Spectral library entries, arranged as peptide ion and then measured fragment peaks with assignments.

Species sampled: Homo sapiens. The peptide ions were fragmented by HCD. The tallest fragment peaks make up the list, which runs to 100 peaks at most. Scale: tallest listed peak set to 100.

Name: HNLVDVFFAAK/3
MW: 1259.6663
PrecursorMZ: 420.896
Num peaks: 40
110.072 11 H immonium
120.081 100 F immonium
129.103 19 y1-H2O
130.087 4 y1-NH3
133.704 2
147.113 16 y1
149.024 13
163.967 2
169.821 2
171.113 2
187.108 15 internal VD-CO
200.140 6 y2-H2O
206.054 2
215.104 5 internal VD
218.151 24 y2
219.113 5 internal FA
252.110 34 b2
259.044 3
267.150 17 internal FF-CO
289.188 41 y3
290.151 5 b5^2
295.145 5 internal FF
313.153 3
347.184 42 b3-H2O
365.194 57 b3
366.186 15
419.249 2
436.257 72 y4
464.266 19 b4
472.290 5
506.442 3
562.263 5 b5-NH3
579.289 82 b5
583.326 77 y5
672.400 3
678.357 27 b6
682.395 15 y6
797.421 24 y7
959.119 3
1268.511 3
Confidence: confident

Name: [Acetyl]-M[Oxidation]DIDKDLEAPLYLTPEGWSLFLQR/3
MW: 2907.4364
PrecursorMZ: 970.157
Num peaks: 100
120.082 1 F immonium
129.104 2
136.077 26 Y immonium
147.114 1
159.093 2 W immonium
175.121 5 y1
183.151 8 internal PL-CO
190.055 6 b1
199.109 3 internal TP
201.125 1 internal SL
211.146 9 internal PL
215.141 3 internal LT
226.120 1
227.104 6 internal PE
249.162 3 internal LY-CO
277.157 3 internal LY
282.182 2 internal APL
284.126 6 internal PEG
303.179 5 y2
305.082 4 b2
346.216 3
374.212 10 internal PLY
378.206 5 internal YLT
390.172 3 a3
402.165 1
416.264 7 y3
417.260 1
418.167 3 b3
442.212 3
459.298 1
470.205 1 internal PEGW
487.294 3 internal PLYL
509.730 5 b8^2
533.196 1 b4
545.246 11 b9^2
557.304 5
563.335 10 y4
570.334 1
588.344 4 internal PLYLT
593.774 15 b10^2
616.830 23 y10^2
650.313 6 b11^2
652.310 1
659.381 1
667.353 4 y11^2
667.854 4 y11^2 M+1
672.323 8
676.422 5 y5
714.897 1 y12-H2O^2
715.386 1 y12-NH3^2
731.847 3 b12^2
763.451 13 y6
767.428 1
776.314 4 b6
829.397 3
838.912 4 b14^2
882.455 1
889.391 4
900.431 6
901.477 3
902.496 1
910.500 1 y15^2
930.488 1
943.488 1
949.533 7 y7
964.153 1 prec-H2O^3
964.496 5 prec-NH3^3
1006.557 17 y8
1017.508 1
1018.444 8 b8
1045.509 2
1071.465 4 b9-H2O
1072.484 3
1073.516 2 b18^2
1089.486 35 b9
1117.574 2 y9-H2O
1135.606 6 y9
1136.587 4
1141.130 3
1141.607 1
1190.644 2
1214.630 3 y10-H2O
1215.638 3 y10-NH3
1232.653 100 y10
1236.611 1
1271.617 1
1281.599 3 b11-H2O
1290.676 3
1299.622 23 b11
1315.699 1 y11-H2O
1333.703 21 y11
1336.744 3
1428.768 1 y12-H2O
1446.785 6 y12
1462.701 5 b12
1463.680 4
1576.793 1
1610.832 1
1659.817 2
1676.818 3 b14
Confidence: confident

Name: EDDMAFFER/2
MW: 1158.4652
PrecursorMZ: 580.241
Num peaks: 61
115.087 1
116.070 2
120.081 14 F immonium
129.103 3
136.076 1
147.113 2
155.082 3
158.093 2 y1-NH3
171.076 3
175.090 3 internal MA-CO
175.119 30 y1
175.134 1
181.061 10
183.149 1
191.117 3 internal AF-CO
199.071 14
203.085 1 internal MA
217.082 5 a2
219.080 6 internal DM-CO
219.113 3 internal AF
226.119 1
227.066 18 b2-H2O
231.061 2 internal DD
245.076 4 b2
247.074 4 internal DM
249.123 4 internal FE-CO
252.098 1
267.149 4 internal FF-CO
269.125 5
277.118 5 internal FE
286.150 1 y2-H2O
287.135 5 y2-NH3
295.143 2 internal FF
296.087 4
304.161 12 y2
314.098 3
318.111 3 internal DMA
324.083 7
342.093 42 b3-H2O
360.103 17 b3
361.111 5
362.101 3 internal DDM
366.182 1 internal AFF
379.124 5
386.118 3
397.135 43
415.144 3
416.192 3
433.135 1 internal DDMA
434.202 10 y3-NH3
451.230 47 y3
455.122 6
473.134 14 b4-H2O
544.173 7 b5-H2O
598.298 82 y4
652.315 1 y5-NH3
669.335 100 y5
783.351 1 y6-NH3
800.375 23 y6
915.404 25 y7
1030.430 7 y8
Confidence: confident

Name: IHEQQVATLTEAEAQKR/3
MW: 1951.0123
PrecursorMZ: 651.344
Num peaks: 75
110.072 28 H immonium
111.361 5
111.368 5
112.819 3
129.102 5
129.675 3
132.297 3
136.076 4
161.513 3
166.061 27
168.453 3
173.092 6 internal AT
175.119 33 y1
178.134 5
187.145 8 internal TL-CO
196.157 4
197.128 5 internal TL-H2O
201.086 8 internal EA
203.102 5 internal TE-CO
213.087 5 internal TE-H2O
213.991 4
215.139 7 internal TL
223.155 10 a2
225.044 4
231.098 5 internal TE
234.124 30
240.097 9
251.150 73 b2
255.020 4
284.008 5
288.041 4
298.177 5
303.211 8 y2
316.184 6 y5^2
318.656 7 b5^2
351.698 6 y6^2
355.069 6
359.027 29
368.152 15
380.193 38 b3
386.168 7 internal EQQ
423.159 5
431.271 9 y3
445.230 19 b8-H2O^2
466.741 25 y8^2
467.234 7
502.312 44 y4
508.252 6 b4
523.221 7 internal HEQQ
552.300 6 b10-H2O^2
613.649 24 y16^3
619.285 6 b5-NH3
622.291 10
631.349 46 y5
636.304 40 b5
661.954 5
702.389 100 y6
735.378 30 b6
778.412 9 y14-NH3^2
806.412 23 b7
813.424 8 y7-H2O
831.432 49 y7
834.424 8
842.437 7 y15-H2O^2
851.439 9 y15^2
851.944 19
863.430 5
889.450 26 b16^2
907.455 18 b8
932.478 93 y8
1020.558 8 b9
1045.564 25 y9
1146.615 20 y10
1217.642 28 y11
1316.706 6 y12
Confidence: confident